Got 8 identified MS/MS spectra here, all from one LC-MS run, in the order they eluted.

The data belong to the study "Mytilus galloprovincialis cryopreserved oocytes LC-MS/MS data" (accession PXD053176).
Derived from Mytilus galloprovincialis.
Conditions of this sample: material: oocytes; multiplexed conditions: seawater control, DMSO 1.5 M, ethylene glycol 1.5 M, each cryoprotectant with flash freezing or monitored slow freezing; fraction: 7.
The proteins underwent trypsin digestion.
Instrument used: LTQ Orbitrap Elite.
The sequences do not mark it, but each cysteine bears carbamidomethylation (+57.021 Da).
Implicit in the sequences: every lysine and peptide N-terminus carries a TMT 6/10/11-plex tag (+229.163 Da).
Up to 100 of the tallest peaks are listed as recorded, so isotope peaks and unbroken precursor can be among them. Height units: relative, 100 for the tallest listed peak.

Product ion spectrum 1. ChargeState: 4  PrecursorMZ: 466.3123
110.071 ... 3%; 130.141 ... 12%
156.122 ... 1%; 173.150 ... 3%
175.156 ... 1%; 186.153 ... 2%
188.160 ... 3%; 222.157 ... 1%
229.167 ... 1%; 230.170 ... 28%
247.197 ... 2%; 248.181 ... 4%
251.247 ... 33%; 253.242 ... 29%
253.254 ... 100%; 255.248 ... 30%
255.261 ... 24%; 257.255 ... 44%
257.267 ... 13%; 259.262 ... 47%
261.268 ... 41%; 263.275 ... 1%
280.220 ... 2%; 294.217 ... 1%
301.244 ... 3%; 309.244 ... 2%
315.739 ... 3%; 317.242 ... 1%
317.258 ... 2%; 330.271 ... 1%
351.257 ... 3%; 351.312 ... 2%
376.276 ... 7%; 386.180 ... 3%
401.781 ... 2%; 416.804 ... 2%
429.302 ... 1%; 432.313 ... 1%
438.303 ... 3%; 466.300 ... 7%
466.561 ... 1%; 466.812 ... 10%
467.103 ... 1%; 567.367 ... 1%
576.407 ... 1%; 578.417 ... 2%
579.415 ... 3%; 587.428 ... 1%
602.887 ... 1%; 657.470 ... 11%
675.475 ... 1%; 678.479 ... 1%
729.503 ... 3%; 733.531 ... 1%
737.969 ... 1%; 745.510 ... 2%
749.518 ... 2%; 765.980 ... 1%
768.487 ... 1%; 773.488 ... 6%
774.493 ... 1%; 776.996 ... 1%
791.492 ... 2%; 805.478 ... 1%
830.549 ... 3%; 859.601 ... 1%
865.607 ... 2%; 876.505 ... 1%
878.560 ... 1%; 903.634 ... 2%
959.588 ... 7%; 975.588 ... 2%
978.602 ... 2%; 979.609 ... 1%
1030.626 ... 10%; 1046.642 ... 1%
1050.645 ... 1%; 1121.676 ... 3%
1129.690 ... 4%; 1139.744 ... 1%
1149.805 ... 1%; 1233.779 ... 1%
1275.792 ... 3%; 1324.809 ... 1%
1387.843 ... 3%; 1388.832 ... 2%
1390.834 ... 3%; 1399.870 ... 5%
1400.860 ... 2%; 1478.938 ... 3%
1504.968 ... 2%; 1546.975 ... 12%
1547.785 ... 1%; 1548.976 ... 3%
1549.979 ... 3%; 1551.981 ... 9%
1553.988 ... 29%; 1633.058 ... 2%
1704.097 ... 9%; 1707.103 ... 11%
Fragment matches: y1 +K at 376.276, y2 +K at 733.531, y3(2+) +V at 416.804, y4 +A at 903.634, y6(2+) +TE at 567.367, y7(2+) +A at 602.887, y8 +A at 1275.792, b1 +K at 587.428, b1(2+) at 294.217, b3 +AA at 729.503, b4 +T at 830.549, b5 +E at 959.588, b6 +A at 1030.626, b7 +V at 1129.690, cleaved tag at 230.170, tag reporter at 130.141
First choice: KAATEAVKK
Confidence: 90%
Precursor error: +1.5 ppm; Bond coverage: 8 of 8; From protein: T-complex protein 1 subunit eta (MGAL_10B032682, A0A8B6BET1); Organism: Mytilus galloprovincialis; Precursor neutral mass: 1861.220 Da

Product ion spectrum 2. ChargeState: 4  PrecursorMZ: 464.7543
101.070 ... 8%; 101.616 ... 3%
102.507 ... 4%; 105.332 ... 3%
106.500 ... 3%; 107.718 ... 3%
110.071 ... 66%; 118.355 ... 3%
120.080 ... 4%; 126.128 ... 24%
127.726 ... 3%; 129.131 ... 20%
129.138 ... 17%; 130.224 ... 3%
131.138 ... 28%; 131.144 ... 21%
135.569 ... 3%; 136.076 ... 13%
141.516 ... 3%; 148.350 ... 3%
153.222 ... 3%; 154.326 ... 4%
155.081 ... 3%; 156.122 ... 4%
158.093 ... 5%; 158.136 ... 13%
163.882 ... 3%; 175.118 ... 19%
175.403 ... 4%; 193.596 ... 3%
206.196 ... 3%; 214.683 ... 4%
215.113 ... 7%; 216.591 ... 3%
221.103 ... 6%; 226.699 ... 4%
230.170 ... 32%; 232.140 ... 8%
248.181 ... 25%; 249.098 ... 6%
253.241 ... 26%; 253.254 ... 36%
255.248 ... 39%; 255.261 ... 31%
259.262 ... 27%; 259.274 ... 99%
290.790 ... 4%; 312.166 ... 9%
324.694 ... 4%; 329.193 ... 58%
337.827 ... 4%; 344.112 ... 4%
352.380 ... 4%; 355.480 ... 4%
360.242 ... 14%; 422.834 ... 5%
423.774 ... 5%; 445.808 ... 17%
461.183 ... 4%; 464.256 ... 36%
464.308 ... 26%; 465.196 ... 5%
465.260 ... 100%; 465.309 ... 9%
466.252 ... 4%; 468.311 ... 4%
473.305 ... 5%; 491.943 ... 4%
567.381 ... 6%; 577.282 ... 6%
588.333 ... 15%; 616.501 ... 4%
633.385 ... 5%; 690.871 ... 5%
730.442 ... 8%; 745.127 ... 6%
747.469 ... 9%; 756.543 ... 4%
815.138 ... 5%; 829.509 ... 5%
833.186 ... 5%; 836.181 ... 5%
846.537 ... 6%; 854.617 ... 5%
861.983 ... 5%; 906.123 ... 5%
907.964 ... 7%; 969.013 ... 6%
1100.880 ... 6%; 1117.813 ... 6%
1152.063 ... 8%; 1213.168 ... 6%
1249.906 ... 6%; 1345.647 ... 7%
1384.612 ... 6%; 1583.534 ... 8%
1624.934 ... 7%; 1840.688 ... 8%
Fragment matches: y1 +R at 175.118, y2 +G at 232.140, y3 +P at 329.193, b4 at 747.469, b5 +V at 846.537, b5(2+) at 423.774, b6(2+) +V at 473.305, b8(2+) +DD at 588.333, y1-NH3 at 158.093, y2-NH3 at 215.113, y3-NH3 at 312.166, y5-NH3 at 577.282, b2-NH3 at 468.311, b3-NH3 at 567.381, b4-NH3 at 730.442, b5-NH3 at 829.509, Q immonium at 101.070, H immonium at 110.071, Y immonium at 136.076, cleaved tag at 230.170, tag reporter at 126.128, tag reporter at 129.131, tag reporter at 129.138, tag reporter at 131.138, tag reporter at 131.144
First choice: RVVYVVDDSQHPGR
Confidence: 99%
Precursor error: -1.2 ppm; Bond coverage: 7 of 13; From protein: Uncharacterized protein (MGAL_10B021717, A0A8B6FP69); Organism: Mytilus galloprovincialis; Precursor neutral mass: 1854.988 Da

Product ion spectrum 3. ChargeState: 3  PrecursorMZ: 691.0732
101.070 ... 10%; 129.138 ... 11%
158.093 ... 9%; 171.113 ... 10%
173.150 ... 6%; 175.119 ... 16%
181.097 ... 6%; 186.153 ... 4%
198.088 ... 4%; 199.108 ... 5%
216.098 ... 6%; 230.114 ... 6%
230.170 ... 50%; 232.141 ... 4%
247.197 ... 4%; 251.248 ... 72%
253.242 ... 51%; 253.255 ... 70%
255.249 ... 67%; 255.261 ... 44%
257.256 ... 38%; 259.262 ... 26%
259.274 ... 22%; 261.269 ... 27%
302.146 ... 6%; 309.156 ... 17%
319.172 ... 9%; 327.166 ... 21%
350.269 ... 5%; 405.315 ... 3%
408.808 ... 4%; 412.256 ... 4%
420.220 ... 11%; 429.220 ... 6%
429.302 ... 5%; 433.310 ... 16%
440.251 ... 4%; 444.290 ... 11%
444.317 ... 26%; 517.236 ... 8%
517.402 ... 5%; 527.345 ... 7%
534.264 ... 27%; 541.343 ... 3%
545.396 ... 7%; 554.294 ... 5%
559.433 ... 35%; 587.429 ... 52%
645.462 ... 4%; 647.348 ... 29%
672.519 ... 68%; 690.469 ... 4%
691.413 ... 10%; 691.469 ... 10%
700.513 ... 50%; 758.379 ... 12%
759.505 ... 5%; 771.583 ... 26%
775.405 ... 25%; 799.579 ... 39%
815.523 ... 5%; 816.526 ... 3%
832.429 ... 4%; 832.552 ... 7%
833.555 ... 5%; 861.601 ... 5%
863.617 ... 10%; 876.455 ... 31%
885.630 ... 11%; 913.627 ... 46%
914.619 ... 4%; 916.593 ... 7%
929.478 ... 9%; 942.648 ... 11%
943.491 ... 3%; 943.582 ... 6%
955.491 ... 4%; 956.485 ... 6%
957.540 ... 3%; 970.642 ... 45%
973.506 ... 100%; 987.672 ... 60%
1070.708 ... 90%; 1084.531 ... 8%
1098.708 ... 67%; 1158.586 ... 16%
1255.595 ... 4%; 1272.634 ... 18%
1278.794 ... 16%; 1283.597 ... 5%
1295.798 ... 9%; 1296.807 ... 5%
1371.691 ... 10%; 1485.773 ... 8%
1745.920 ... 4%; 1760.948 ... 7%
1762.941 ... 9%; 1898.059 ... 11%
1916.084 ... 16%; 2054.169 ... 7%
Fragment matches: y1 +R at 175.119, y2 +G at 232.141, y3 +S at 319.172, y4 +T at 420.220, y5 +N at 534.264, y6 +I at 647.348, y7 +Q at 775.405, y8 +T at 876.455, y9 +P at 973.506, y11 +GQ at 1158.586, y12 +N at 1272.634, y13 +V at 1371.691, b1 +K at 587.429, b2 +I at 700.513, b3 +V at 799.579, b4 +N at 913.627, b5 +G at 970.642, b6 +Q at 1098.708, y1-NH3 at 158.093, y3-NH3 at 302.146, y5-NH3 at 517.236, y7-NH3 at 758.379, y9-H2O at 955.491, y9-NH3 at 956.485, y10-NH3 at 1084.531, y12-NH3 at 1255.595, b6-NH3(2+) at 541.343, b8-H2O at 1278.794, a1 at 559.433, a2 at 672.519, a3 at 771.583, a4 at 885.630, a5 at 942.648, a6 at 1070.708, int PT-CO at 171.113, int PT-H2O at 181.097, int NT-H2O at 198.088, int PT at 199.108, int NT at 216.098, int TQ at 230.114, int QPT-H2O at 309.156, int QPT at 327.166, int PTQI at 440.251, int PTQIN at 554.294, Q immonium at 101.070, cleaved tag at 230.170, tag reporter at 129.138
First choice: KIVNGQPTQINTSGR
Confidence: 99%
Precursor error: +1.3 ppm; Bond coverage: 14 of 14; From protein: Hemicentin (MGAL_10B047027, A0A8B6FU41); Organism: Mytilus galloprovincialis; Precursor neutral mass: 2070.198 Da

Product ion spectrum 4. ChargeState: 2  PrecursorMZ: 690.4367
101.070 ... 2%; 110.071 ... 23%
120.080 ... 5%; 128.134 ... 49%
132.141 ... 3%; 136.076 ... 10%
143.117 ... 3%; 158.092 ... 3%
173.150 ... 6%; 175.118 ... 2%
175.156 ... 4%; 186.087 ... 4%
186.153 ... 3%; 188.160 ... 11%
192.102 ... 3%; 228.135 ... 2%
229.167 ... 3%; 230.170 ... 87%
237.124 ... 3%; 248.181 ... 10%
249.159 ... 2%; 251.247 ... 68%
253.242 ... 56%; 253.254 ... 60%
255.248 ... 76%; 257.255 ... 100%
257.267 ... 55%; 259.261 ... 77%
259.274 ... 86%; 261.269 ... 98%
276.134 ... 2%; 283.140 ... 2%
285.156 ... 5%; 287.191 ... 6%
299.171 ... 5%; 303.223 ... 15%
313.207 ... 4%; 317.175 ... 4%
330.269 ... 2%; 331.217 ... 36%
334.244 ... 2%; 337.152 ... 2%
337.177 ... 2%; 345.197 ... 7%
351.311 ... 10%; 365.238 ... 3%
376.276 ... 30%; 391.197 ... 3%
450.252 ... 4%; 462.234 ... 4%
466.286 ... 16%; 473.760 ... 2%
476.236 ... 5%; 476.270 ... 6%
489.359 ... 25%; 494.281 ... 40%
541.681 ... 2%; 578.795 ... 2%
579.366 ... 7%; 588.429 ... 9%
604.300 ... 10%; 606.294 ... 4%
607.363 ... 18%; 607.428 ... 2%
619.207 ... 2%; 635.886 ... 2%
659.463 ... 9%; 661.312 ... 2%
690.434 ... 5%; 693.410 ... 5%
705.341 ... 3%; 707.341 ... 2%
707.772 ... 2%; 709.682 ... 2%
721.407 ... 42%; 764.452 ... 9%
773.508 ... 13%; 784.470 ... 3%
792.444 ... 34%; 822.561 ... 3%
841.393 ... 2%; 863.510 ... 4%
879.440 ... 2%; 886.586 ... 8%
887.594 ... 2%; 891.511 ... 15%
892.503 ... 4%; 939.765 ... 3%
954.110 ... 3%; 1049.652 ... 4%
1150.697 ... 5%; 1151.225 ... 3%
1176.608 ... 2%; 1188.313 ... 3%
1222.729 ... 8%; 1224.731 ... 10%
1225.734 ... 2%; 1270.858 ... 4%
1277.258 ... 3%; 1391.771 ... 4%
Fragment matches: y1 +K at 376.276, y2 +L at 489.359, y3 +V at 588.429, y4 +A at 659.463, y5 +N at 773.508, y6 +I at 886.586, y7 +Y at 1049.652, b1 +T at 331.217, b2 +Y at 494.281, b3 +I at 607.363, b4 +N at 721.407, b5 +A at 792.444, b6 +V at 891.511, b2-H2O at 476.270, a1 at 303.223, a2 at 466.286, a3 at 579.366, a4 at 693.410, a5 at 764.452, precursor(2+) at 690.434, int NAV at 285.156, int INA at 299.171, int YIN at 391.197, int YINA at 462.234, Y immonium at 136.076, cleaved tag at 230.170, tag reporter at 128.134, y6 isotope at 887.594
First choice: TYINAVLK
Confidence: 99%
Precursor error: -0.1 ppm; Bond coverage: 7 of 7; From protein: Disintegrin and metalloproteinase domain-containing protein 17 (MGAL_10B043322, A0A8B6CTT1); Organism: Mytilus galloprovincialis; Precursor neutral mass: 1378.859 Da

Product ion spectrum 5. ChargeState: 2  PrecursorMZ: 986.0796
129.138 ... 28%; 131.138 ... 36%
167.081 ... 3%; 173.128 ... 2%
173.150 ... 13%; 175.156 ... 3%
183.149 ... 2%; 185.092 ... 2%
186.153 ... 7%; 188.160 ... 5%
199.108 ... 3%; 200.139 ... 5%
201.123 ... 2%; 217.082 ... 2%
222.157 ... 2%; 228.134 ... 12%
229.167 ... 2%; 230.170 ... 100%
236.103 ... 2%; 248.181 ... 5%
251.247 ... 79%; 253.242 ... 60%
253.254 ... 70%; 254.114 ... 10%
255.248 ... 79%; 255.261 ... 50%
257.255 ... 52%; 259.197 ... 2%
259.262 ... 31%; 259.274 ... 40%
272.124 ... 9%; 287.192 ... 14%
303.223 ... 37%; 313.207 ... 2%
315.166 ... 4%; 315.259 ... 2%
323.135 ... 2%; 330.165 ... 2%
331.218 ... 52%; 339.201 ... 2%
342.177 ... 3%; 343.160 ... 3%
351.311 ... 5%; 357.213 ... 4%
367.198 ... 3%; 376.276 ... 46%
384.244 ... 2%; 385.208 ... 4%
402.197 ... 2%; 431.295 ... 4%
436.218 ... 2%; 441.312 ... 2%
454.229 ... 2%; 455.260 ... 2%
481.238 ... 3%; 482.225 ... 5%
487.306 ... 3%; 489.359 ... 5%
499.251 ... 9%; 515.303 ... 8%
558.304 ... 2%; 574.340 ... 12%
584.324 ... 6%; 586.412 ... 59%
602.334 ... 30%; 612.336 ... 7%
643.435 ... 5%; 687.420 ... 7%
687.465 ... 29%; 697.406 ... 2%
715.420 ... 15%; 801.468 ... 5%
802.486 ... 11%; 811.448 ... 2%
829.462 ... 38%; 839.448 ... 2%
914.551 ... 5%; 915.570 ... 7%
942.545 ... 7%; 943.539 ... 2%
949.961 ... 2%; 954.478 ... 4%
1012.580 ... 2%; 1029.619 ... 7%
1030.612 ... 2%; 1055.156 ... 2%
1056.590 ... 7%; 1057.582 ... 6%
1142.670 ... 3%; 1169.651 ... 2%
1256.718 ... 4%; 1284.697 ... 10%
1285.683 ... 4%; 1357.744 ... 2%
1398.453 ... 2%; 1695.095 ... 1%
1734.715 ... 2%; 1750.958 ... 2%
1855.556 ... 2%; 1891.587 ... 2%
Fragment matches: y1 +K at 376.276, y2 +I at 489.359, y3 +P at 586.412, y4 +T at 687.465, y5 +D at 802.486, y6 +L at 915.570, y7 +N at 1029.619, b1 +T at 331.218, b3 +PS at 515.303, b4 +S at 602.334, b5 +I at 715.420, b6 +N at 829.462, b7 +I at 942.545, b8 +N at 1056.590, b10 +LD at 1284.697, y7-NH3 at 1012.580, b4-H2O at 584.324, b5-H2O at 697.406, b6-H2O at 811.448, a1 at 303.223, a3 at 487.306, a4 at 574.340, a5 at 687.420, a6 at 801.468, a7 at 914.551, int PSS-H2O at 254.114, int PSS at 272.124, int SIN at 315.166, int LDT at 330.165, int NIN at 342.177, int NLD at 343.160, int PSSI at 385.208, int SSIN at 402.197, int ININ at 455.260, int PSSIN at 499.251, int PSSINI at 612.336, cleaved tag at 230.170, tag reporter at 129.138, tag reporter at 131.138
First choice: TPSSININLDTPIK
Confidence: 99%
Precursor error: -0.4 ppm; Bond coverage: 12 of 13; Precursor neutral mass: 1970.145 Da

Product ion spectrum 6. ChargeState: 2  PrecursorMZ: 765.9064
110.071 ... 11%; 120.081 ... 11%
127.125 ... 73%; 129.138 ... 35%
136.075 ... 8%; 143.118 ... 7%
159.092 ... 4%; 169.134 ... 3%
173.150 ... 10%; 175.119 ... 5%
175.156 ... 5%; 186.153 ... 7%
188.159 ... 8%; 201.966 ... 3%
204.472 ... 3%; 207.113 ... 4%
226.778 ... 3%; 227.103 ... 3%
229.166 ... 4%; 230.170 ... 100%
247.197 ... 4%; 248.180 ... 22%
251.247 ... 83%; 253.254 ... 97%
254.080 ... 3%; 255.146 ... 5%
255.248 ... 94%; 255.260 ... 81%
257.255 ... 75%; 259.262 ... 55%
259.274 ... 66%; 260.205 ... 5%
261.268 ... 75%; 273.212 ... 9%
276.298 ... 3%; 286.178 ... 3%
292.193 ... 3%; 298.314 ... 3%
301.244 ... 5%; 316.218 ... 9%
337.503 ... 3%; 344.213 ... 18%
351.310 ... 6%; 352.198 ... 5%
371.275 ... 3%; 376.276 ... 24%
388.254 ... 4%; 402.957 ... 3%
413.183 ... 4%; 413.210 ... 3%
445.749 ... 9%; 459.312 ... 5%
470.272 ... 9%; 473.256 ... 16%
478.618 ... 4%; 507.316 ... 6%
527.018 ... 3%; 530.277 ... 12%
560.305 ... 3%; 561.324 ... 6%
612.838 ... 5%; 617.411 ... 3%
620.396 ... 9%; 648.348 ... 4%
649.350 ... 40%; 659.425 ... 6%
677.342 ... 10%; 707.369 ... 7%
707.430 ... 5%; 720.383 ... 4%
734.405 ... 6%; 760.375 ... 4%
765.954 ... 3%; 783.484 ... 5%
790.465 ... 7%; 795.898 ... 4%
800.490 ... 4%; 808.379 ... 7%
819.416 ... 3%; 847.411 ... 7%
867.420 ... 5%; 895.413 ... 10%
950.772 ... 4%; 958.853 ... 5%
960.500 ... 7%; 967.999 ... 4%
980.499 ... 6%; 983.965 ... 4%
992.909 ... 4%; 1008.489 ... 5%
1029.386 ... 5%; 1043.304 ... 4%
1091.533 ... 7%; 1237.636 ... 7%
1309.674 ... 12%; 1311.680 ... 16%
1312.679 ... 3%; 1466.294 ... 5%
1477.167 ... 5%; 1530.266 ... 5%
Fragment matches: y1 +K at 376.276, y2 +M at 507.316, y3 +L at 620.396, y4 +S at 707.430, b1 +N at 344.213, b2 +E at 473.256, b3 +G at 530.277, b4 +F at 677.342, y5-CH4SO at 790.465, b6-CH4SO at 847.411, b7-CH4SO at 960.500, b8-CH4SO at 1091.533, a1 at 316.218, a4 at 649.350, F immonium at 120.081, cleaved tag at 230.170, tag reporter at 127.125, tag reporter at 129.138
First choice: NEGFM(ox)SLMK
Confidence: 90%
Precursor error: -0.3 ppm; Bond coverage: 8 of 8; From protein: ADP/ATP translocase (MGAL_10B012675, A0A8B6GV47); Organism: Mytilus galloprovincialis; Precursor neutral mass: 1529.798 Da

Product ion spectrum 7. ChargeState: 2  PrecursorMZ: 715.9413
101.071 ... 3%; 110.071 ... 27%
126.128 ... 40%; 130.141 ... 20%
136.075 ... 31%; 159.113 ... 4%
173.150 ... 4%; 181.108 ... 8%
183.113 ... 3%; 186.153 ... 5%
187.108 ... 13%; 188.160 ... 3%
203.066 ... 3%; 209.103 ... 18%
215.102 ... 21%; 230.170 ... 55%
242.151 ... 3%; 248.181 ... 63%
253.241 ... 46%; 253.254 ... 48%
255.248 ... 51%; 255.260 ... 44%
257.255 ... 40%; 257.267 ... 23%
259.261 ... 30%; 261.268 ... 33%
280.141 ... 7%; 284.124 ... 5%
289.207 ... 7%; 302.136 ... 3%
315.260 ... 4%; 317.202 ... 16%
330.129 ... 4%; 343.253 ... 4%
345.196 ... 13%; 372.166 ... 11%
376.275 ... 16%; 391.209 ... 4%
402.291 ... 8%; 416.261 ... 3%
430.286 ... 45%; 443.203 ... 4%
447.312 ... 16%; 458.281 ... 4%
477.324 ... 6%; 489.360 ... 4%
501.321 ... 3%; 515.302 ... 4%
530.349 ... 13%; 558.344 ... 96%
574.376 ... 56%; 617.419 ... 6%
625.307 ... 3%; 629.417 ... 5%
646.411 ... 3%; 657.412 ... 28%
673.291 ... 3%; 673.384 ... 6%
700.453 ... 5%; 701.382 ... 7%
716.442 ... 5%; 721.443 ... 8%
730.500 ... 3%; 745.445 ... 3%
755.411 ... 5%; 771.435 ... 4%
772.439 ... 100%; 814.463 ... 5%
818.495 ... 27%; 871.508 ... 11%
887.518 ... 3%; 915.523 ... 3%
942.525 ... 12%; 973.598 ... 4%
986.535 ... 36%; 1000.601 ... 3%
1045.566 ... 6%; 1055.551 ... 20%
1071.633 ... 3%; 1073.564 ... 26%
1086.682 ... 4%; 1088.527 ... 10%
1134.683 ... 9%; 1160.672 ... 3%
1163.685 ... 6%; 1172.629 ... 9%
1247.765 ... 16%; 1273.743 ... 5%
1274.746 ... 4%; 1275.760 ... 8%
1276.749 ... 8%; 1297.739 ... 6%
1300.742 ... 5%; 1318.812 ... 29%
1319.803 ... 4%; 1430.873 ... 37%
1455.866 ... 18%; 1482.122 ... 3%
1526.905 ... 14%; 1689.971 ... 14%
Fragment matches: y1 +K at 376.275, y2 +I at 489.360, y3 +Q at 617.419, y4 +L at 730.500, y6 +GW at 973.598, y7 +I at 1086.682, b1 +D at 345.196, b2 +I at 458.281, b3 +G at 515.302, b4 +W at 701.382, b5 +L at 814.463, b6 +Q at 942.525, a1 at 317.202, a2 at 430.286, a4 at 673.384, precursor at 1430.873, Q immonium at 101.071, cleaved tag at 230.170, tag reporter at 126.128, tag reporter at 130.141
First choice: DIGWLQIK
Confidence: 90%
Precursor error: -1.3 ppm; Bond coverage: 7 of 7; Precursor neutral mass: 1429.868 Da

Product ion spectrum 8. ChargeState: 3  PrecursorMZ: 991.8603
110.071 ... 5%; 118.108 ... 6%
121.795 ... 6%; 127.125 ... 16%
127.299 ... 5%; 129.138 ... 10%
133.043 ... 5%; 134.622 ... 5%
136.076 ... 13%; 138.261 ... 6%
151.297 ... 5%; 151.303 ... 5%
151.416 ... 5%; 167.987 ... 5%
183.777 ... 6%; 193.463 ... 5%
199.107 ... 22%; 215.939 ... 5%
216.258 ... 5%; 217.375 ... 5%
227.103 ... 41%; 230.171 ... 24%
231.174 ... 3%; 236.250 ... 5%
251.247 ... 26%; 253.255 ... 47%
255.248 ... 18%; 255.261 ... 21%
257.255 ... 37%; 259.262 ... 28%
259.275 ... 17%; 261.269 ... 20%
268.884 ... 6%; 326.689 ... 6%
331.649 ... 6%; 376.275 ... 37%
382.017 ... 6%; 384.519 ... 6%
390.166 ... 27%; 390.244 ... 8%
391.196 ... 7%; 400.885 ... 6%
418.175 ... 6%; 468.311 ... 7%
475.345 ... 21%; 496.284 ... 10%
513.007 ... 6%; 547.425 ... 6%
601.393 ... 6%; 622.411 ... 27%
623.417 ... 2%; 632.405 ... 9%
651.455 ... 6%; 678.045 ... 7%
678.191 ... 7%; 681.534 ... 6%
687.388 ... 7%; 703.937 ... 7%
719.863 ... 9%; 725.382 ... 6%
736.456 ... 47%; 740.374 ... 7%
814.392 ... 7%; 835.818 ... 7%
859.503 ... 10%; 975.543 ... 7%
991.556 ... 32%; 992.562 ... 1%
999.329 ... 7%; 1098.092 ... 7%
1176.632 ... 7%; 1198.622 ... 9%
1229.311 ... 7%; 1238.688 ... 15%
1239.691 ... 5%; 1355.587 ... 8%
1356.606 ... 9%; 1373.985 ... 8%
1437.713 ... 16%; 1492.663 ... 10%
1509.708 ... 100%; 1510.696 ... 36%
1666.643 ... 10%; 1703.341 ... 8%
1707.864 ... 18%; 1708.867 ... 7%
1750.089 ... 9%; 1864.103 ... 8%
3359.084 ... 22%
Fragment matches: y1 +K at 376.275, y2 +V at 475.345, y3 +F at 622.411, y4 +N at 736.456, y8 at 1238.688, b3 +RVF at 632.405, b6(2+) +IMD at 496.284, b10 at 1509.708, b2-NH3 at 468.311, b5-NH3 at 859.503, b10-NH3 at 1492.663, int PEY at 390.166, int YLN at 391.196, C(cam) immonium at 133.043, Y immonium at 136.076, cleaved tag at 230.171, tag reporter at 127.125, tag reporter at 129.138, cleaved tag isotope at 231.174, y3 isotope at 623.417, y8 isotope at 1239.691
First choice: RVFIMDNCEDLIPEYLNFVK
Confidence: 90%
Precursor error: +1.5 ppm; Bond coverage: 8 of 19; Precursor neutral mass: 2972.559 Da